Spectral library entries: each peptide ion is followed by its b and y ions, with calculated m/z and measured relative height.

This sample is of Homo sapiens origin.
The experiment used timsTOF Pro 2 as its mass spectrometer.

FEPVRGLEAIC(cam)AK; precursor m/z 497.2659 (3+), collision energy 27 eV
277.118 ... 384 "b2"
378.181 ... 321 "y3"
491.265 ... 377 "y4"
509.279 ... 132 "y9++"
558.813 ... 226 "y10++"
562.302 ... 226 "y5"
607.340 ... 1000 "y11++"
671.861 ... 428 "y12++"
691.344 ... 63 "y6"
804.428 ... 189 "y7"
861.450 ... 189 "y8"

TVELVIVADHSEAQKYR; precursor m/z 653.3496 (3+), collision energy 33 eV
539.301 ... 315 "b10++"
542.318 ... 222 "b5"
567.270 ... 306 "y9++"
594.336 ... 546 "y4"
602.789 ... 1000 "y10++"
652.323 ... 917 "y11++"
665.373 ... 537 "y5"
708.865 ... 417 "y12++"
758.399 ... 463 "y13++"
794.416 ... 194 "y6"
814.941 ... 102 "y14++"
879.463 ... 463 "y15++"
881.448 ... 444 "y7"
1018.506 ... 426 "y8"
1204.571 ... 102 "y10"
1303.639 ... 389 "y11"

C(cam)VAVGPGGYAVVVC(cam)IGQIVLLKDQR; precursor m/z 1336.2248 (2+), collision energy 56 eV
331.143 ... 451 "b3"
418.204 ... 549 "y3"
546.299 ... 392 "y4"
932.429 ... 196 "b10"
984.620 ... 490 "y8"
1130.566 ... 706 "b12"
1442.815 ... 1000 "y12"

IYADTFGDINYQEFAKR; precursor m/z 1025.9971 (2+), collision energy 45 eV
277.155 ... 426 "b2"
303.214 ... 407 "y2"
564.266 ... 889 "b5"
768.356 ... 463 "b7"
883.383 ... 593 "b8"
941.484 ... 389 "y7"
1055.527 ... 759 "y8"
1283.638 ... 1000 "y10"
1340.659 ... 741 "y11"

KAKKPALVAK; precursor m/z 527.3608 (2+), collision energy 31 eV
218.150 ... 1000 "y2"
328.234 ... 223 "b3"
598.392 ... 339 "y6"
726.487 ... 420 "y7"
836.572 ... 98 "b8"
925.619 ... 98 "y9"

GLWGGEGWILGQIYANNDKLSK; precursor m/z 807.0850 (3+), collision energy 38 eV
347.229 ... 341 "y3"
409.722 ... 447 "y7++"
414.214 ... 129 "b4"
445.241 ... 647 "y8++"
475.324 ... 129 "y4"
526.772 ... 635 "y9++"
675.854 ... 1000 "y12++"
732.396 ... 859 "y13++"
843.378 ... 153 "b8"
1003.521 ... 247 "y18++"
1032.031 ... 541 "y19++"
1052.537 ... 318 "y9"
1093.555 ... 329 "b20++"
1165.621 ... 141 "y10"
1293.680 ... 553 "y11"
1350.701 ... 235 "y12"
1576.869 ... 247 "y14"

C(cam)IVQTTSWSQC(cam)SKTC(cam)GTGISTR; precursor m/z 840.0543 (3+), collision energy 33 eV
274.122 ... 881 "b2"
363.199 ... 211 "y3"
373.190 ... 101 "b3"
501.249 ... 339 "b4"
533.304 ... 202 "y5"
540.777 ... 697 "y10++"
584.293 ... 404 "y11++"
602.297 ... 789 "b5"
634.352 ... 477 "y6"
664.308 ... 642 "y12++"
691.373 ... 229 "y7"
728.338 ... 101 "y13++"
771.854 ... 899 "y14++"
790.376 ... 110 "b7"
834.379 ... 798 "b14++"
851.404 ... 101 "y8"
864.893 ... 339 "y15++"
908.409 ... 275 "y16++"
952.452 ... 257 "y9"
958.933 ... 275 "y17++"
993.429 ... 670 "b17++"
1009.457 ... 651 "y18++"
1073.486 ... 1000 "y19++"
1123.020 ... 266 "y20++"
1172.522 ... 110 "b21++"
1191.546 ... 532 "b10"
1327.609 ... 101 "y12"